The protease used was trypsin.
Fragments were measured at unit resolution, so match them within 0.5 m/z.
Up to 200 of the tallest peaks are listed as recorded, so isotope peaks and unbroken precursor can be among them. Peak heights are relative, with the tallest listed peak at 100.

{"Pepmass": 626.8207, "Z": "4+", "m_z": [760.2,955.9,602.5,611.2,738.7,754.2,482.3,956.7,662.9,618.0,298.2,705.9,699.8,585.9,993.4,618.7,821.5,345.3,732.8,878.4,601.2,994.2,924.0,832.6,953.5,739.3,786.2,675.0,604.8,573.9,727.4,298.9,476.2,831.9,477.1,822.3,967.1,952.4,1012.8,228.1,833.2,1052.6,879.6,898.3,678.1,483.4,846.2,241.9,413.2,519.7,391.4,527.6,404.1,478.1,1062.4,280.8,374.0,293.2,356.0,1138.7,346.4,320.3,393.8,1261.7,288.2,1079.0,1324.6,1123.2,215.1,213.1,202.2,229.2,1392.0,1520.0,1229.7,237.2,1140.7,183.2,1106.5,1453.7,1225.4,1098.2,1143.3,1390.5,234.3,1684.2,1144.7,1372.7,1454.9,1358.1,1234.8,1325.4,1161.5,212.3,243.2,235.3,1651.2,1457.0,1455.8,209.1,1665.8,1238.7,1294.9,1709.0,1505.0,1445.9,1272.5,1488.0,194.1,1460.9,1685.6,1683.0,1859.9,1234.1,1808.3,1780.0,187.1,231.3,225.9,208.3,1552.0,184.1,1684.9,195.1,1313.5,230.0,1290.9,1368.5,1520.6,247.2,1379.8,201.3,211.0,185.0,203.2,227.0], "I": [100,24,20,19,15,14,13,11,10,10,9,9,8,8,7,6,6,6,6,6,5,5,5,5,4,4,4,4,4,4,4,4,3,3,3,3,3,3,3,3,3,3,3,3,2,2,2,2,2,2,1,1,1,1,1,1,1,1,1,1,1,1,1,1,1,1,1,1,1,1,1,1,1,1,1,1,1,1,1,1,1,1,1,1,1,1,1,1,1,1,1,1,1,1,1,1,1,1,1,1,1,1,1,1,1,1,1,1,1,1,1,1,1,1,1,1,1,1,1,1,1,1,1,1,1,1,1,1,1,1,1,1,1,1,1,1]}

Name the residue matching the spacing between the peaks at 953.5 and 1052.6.
The residue mass of valine (V) is 99.1, which matches the gap of 99.1.

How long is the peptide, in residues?
The peptide is 21 residues long.

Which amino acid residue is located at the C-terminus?
R (arginine).

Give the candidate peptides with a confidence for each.
  VKYETELAM[+15.9949]RQSVENDIHGLR - 99%

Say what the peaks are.
228.1	b2
241.9	y4++
298.2	y5++
345.3	y3
482.3	y4
483.4	y4 13C
585.9	y15+++
611.2	b10-NH3++
754.2	y19-NH3+++ or y19-H2O+++
786.2	y13++
821.5	y14++
831.9	b14-H2O++
898.3	b15++
953.5	y8
955.9	b16++
993.4	y17++
1052.6	y9

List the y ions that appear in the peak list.
y3, y4, y5, y8, y9, y13, y14, y15 and y17.